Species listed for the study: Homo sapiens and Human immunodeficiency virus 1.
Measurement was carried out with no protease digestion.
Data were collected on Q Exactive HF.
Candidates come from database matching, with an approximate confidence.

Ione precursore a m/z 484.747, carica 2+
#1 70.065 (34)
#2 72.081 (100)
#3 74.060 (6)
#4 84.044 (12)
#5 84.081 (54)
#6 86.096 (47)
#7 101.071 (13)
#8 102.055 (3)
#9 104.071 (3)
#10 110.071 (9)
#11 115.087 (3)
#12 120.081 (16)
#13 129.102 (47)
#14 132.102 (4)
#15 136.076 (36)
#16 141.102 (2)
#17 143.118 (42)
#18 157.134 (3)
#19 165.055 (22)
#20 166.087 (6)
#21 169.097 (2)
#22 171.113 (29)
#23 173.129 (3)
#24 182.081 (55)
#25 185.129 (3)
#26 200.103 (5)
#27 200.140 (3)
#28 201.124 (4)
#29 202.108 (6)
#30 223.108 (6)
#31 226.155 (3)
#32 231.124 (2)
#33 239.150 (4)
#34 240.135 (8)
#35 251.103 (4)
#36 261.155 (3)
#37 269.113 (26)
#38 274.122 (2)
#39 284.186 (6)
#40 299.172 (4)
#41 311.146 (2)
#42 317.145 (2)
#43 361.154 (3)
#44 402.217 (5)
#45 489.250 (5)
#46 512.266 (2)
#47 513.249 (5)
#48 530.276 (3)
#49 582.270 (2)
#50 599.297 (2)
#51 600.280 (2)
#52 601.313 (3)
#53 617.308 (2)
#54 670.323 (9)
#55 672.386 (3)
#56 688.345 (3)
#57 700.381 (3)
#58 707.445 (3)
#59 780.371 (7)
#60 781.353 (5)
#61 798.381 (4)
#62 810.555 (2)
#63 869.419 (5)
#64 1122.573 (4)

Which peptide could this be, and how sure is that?
VAQKCGLSY (near certain, 99%)

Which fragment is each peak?
  72.081 Imm-V
  84.044 Imm-Q-NH3
  84.081 Imm-K-NH3
  86.096 Imm-L/I
  101.071 Imm-Q
  136.076 Imm-Y
  143.118 a2
  171.113 b2
  173.129 internal LS-CO
  182.081 y1
  200.103 internal AQ
  201.124 internal LS
  251.103 y2-H2O
  269.113 y2
  274.122 internal CGL
  299.172 b3
  361.154 internal CGLS
  402.217 internal KCGL
  512.266 b5-H2O
  513.249 b5-NH3
  530.276 b5
  670.323 y6
  672.386 a7
  700.381 b7
  780.371 y7-H2O
  781.353 y7-NH3
  798.381 y7
  869.419 y8